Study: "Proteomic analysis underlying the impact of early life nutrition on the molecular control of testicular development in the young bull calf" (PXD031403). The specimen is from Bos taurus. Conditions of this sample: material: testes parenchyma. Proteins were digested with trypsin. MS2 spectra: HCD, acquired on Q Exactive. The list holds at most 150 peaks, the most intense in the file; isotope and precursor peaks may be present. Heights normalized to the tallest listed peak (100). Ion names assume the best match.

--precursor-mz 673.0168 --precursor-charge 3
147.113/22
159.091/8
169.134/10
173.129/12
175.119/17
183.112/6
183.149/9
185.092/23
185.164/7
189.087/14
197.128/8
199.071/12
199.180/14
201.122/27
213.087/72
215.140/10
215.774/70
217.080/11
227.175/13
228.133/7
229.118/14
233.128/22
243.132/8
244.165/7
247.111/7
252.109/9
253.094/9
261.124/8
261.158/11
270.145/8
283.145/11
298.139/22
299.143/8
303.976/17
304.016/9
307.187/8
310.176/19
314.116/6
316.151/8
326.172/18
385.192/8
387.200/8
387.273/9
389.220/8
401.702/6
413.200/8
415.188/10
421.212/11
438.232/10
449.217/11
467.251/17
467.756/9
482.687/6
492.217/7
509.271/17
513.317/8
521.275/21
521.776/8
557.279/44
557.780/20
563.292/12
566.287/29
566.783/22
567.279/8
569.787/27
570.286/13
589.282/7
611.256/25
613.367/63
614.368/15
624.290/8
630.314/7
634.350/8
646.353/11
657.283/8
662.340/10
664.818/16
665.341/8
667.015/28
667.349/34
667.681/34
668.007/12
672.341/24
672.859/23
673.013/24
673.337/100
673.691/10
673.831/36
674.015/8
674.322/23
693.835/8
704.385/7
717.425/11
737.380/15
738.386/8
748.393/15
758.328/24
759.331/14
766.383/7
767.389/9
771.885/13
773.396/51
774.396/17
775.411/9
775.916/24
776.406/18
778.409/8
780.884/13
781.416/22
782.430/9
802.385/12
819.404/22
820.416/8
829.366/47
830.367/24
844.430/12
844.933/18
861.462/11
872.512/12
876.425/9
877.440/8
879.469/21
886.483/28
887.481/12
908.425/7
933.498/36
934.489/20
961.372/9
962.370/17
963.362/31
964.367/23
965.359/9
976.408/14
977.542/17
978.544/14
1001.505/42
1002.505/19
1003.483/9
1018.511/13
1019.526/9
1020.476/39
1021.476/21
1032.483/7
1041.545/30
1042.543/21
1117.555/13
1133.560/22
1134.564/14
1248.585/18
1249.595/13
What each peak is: 159.091 immonium W | 175.119 y(1) | 213.087 b(2)-18 | 307.187 y(5)(2+) | 387.200 y(6)(2+) | 387.273 y(3) | 449.217 b(4)-18 | 557.279 b(9)-18(2+) | 557.780 b(9)-18(2+) M+1 | 563.292 y(13)(3+) | 566.287 b(9)(2+) | 569.787 y(9)(2+) | 570.286 y(9)(2+) M+1 | 613.367 y(5) | 614.368 y(5) M+1 | 667.015 parent-18(3+) | 667.349 parent-18(3+) M+1 | 667.681 parent-18(3+) M+2 | 673.013 parent(3+) | 693.835 b(11)-18(2+) | 766.383 b(6) | 767.389 y(12)-17(2+) | 773.396 y(6) | 774.396 y(6) M+1 | 775.916 y(12)(2+) | 844.430 y(13)(2+) | 844.933 y(13)(2+) M+1 | 861.462 b(7)-18 | 879.469 b(7) | 886.483 y(7) | 887.481 y(7) M+1 | 1001.505 y(8) | 1002.505 y(8) M+1
Potential peptides:
  ETVHWLLHDIC[Carbamidomethyl]PELVR, 99%
Calculated monoisotopic mass: 2016.0251 Da; Precursor error: +1.7 ppm; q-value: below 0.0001; Measured neutral mass: 2016.029 Da
Likely interfering peptide: HNIMDFAM[Oxidation]PYFIQVM[Oxidation]K (3+), giving 147.113 y(1) | 252.109 b(2) | 521.275 y(4) | 611.256 b(5) | 758.328 b(6) | 829.366 b(7) | 1041.545 y(8)